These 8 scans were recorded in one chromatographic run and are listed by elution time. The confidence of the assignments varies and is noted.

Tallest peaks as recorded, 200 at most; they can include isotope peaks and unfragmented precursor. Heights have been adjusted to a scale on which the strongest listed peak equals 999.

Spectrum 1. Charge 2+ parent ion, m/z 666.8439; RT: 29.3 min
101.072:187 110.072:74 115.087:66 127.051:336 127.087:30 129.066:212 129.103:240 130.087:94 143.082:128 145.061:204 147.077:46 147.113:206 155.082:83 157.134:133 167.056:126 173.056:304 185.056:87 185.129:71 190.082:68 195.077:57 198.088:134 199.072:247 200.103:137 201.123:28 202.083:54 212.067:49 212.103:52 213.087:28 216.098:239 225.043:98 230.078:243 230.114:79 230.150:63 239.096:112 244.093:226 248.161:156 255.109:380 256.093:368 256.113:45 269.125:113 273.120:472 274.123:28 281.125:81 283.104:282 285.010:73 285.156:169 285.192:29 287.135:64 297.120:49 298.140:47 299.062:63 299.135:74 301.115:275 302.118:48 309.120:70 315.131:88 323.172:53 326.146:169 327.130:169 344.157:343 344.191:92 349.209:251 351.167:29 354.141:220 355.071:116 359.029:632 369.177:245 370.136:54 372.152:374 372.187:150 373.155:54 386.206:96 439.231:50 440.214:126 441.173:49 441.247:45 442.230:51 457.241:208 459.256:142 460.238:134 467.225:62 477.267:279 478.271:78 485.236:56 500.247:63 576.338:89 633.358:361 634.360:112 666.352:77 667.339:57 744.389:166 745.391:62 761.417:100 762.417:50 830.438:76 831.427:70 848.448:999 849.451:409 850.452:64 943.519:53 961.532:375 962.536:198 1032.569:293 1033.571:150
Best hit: no peptide assigned

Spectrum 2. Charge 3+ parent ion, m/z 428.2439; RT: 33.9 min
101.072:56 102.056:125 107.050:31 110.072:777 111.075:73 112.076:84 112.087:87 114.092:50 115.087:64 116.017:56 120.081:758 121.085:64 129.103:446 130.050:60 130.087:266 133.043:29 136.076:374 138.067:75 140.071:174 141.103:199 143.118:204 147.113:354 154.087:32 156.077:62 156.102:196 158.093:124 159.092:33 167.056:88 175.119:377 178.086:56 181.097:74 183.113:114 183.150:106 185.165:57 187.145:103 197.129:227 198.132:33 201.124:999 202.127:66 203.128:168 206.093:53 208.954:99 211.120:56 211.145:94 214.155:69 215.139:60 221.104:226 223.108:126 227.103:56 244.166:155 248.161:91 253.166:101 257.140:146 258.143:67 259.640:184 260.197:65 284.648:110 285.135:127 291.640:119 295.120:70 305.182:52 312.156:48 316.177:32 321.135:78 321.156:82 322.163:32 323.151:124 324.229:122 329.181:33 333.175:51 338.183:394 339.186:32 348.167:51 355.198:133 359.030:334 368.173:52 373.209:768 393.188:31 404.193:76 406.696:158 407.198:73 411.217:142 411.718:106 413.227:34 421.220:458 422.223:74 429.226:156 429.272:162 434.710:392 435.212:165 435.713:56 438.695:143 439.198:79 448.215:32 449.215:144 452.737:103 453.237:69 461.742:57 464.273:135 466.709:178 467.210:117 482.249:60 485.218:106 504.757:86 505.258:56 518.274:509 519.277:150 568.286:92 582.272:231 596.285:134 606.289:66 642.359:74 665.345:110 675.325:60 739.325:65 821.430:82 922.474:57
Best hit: LRH[Carbamidomethyl]LEDTLTK - 60%
Annotation:
- imm(H), 110.072
- y1-H2O, 129.103
- y1, 147.113
- y1-NH3, 130.087
- b6++, 411.217
- b3, 464.273
- imm(E), 102.056
- b6++ iso1, 411.718
- b7-H2O++, 452.737
- b2-NH3, 253.166
- y2, 248.161
- imm(R-NH3), 112.087
- b6, 821.430
- imm(H) iso1, 111.075
- b7-H2O++ iso1, 453.237
- b7++, 461.742
- b7, 922.474

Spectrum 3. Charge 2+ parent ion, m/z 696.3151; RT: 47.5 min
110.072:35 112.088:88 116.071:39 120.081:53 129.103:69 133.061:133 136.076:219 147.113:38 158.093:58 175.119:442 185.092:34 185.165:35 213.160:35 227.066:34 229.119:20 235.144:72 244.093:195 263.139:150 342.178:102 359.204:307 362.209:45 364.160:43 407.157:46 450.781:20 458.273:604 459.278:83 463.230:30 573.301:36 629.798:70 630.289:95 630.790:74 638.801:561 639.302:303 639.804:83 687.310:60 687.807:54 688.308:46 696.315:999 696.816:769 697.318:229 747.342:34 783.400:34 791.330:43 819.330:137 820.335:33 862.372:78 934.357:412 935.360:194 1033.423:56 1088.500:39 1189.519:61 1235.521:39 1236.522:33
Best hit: unknown

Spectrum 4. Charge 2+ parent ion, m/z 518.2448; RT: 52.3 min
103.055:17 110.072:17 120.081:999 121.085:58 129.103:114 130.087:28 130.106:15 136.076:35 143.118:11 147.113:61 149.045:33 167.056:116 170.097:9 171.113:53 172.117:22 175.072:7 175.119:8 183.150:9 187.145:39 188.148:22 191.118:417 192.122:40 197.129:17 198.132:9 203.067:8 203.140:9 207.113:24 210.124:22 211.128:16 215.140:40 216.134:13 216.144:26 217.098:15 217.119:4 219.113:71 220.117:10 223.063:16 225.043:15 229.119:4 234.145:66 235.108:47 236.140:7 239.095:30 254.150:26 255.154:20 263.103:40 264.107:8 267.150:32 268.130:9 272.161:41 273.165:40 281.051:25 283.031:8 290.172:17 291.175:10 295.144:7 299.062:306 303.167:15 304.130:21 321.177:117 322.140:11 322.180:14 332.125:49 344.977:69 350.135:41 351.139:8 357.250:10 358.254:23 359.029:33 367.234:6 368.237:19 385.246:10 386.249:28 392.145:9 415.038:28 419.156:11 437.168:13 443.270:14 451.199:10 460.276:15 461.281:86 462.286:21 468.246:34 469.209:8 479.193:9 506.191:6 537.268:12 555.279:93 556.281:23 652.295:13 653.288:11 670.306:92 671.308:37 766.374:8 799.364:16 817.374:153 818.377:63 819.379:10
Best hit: AFFDSFSSK - 99%
Mods: none | Error: +4.0 ppm | Matched intensity: 65% | Backbone bonds with an ion: 7 of 8 | Order not fixed by the main ion series: A1-F2
Annotation:
- imm(F), 120.081
- a2, 191.118
- y7, 817.374
- y3, 321.177
- y1-H2O, 129.103
- y5, 555.279
- y6, 670.306
- b2, 219.113
- y2, 234.145
- y7 iso1, 818.377
- y1, 147.113
- imm(F) iso1, 121.085
- internal-FDS-H2O, 332.125
- internal-SF, 235.108
- internal-FDS, 350.135
- a2 iso1, 192.122
- internal-FD, 263.103
- y6 iso1, 671.308
- y4, 468.246
- internal-FF-CO, 267.150
- y1-NH3, 130.087
- internal-SF-CO, 207.113
- y5 iso1, 556.281
- internal-SFS-H2O, 304.130
- y7-H2O, 799.364
- y1-H2O iso1, 130.106
- y3-H2O, 303.167
- internal-SF-H2O, 217.098
- y3 iso1, 322.180
- y6-H2O, 652.295
- y2-H2O, 216.134
- internal-DSFS, 437.168
- y5-H2O, 537.268
- internal-SFS, 322.140
- y7 iso2, 819.379
- b2 iso1, 220.117
- internal-FDS iso1, 351.139
- internal-DS, 203.067
- internal-FD iso1, 264.107
- internal-SS, 175.072
- internal-FF, 295.144
- y2-NH3, 217.119

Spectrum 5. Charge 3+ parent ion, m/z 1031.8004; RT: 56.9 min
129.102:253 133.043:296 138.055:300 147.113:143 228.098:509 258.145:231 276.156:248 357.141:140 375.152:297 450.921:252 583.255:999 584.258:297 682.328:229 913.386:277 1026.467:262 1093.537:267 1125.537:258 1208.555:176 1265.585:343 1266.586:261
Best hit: [Carbamidomethyl]-STELC[Carbamidomethyl]AGHLVGGVDSC[Carbamidomethyl]QGDSGGPLVC[Carbamidomethyl]FEK - 40%
Annotation:
- y4, 583.255
- b2-H2O, 228.098
- y12, 1265.585
- b3, 375.152
- y4 iso1, 584.258
- imm(C(cam)), 133.043
- b8, 913.386
- y10, 1093.537
- b9, 1026.467
- y12 iso1, 1266.586
- b10, 1125.537
- y1-H2O, 129.102
- y2, 276.156
- y2-H2O, 258.145
- y5, 682.328
- y11, 1208.555
- y1, 147.113
- b3-H2O, 357.141

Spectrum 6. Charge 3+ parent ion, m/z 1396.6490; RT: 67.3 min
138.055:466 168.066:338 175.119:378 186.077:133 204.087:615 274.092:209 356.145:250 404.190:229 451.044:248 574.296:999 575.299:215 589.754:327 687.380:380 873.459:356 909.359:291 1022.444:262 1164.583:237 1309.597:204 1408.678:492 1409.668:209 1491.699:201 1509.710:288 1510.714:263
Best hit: C[Carbamidomethyl]REQ[Ammonia-loss]QSHLSSIVTPEEQEFVNNNAQDYQWIGLNDR - 20%; else C[Carbamidomethyl]REQQ[Ammonia-loss]SHLSSIVTPEEQEFVNNNAQDYQWIGLNDR - 20%
The site of the modification is ambiguous.
Annotation under the best match:
- y5, 574.296
- b12, 1408.678
- y6, 687.380
- y1, 175.119
- y7, 873.459
- b10-H2O++, 589.754
- b7, 909.359
- b13, 1509.710
- b13 iso1, 1510.714
- b8, 1022.444
- internal-PEE, 356.145
- y9, 1164.583
- y3, 404.190
- y5 iso1, 575.299
- b11, 1309.597
- b13-H2O, 1491.699

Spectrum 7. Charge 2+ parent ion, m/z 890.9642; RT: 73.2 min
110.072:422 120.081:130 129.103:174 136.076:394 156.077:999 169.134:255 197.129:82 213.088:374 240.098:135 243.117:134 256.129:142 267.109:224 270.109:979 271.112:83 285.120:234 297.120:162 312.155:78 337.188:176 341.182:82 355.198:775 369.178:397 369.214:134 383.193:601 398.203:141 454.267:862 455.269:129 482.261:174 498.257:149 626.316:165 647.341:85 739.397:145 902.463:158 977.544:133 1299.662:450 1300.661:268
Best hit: VPDGLPSALEQLYLEH - 90%
Mods: none | Error: +5.3 ppm | Matched intensity: 86% | Backbone bonds with an ion: 7 of 15 | Protein: Fibromodulin (FMOD, A0A9L0QXV6) | Order not fixed by the main ion series: V1-P2, P6-Y13
Annotation:
- y1, 156.077
- internal-PDG, 270.109
- a5, 454.267
- internal-GLPS, 355.198
- internal-PDGL, 383.193
- y11, 1299.662
- imm(H), 110.072
- b4, 369.178
- imm(Y), 136.076
- internal-PD, 213.088
- y11 iso1, 1300.661
- a2, 169.134
- y2, 285.120
- y2-H2O, 267.109
- b5, 482.261
- internal-PSALEQ, 626.316
- internal-PSALE, 498.257
- internal-PSA, 256.129
- y3, 398.203
- internal-LPSA, 369.214
- a5 iso1, 455.269
- internal-PDG iso1, 271.112
- a4, 341.182
- b2, 197.129
- b3, 312.155

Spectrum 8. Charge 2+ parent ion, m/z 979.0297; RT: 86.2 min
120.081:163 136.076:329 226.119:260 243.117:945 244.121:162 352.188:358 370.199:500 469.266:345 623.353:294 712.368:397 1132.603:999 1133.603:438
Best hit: [Delta:H(2)C(2)]-ITEVWGIPSPIDTVFTR - 40%
Annotation:
- y10, 1132.603
- b3, 370.199
- y10 iso1, 1133.603
- b6, 712.368
- b3-H2O, 352.188
- b4, 469.266
- y5, 623.353
- imm(F), 120.081

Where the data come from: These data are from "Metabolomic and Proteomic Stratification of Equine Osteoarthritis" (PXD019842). Sample origin: Equus caballus. Experimental condition: material: synovial fluid; extract: ProteoMiner depleted. The digest was prepared with trypsin. The instrument used was Q Exactive.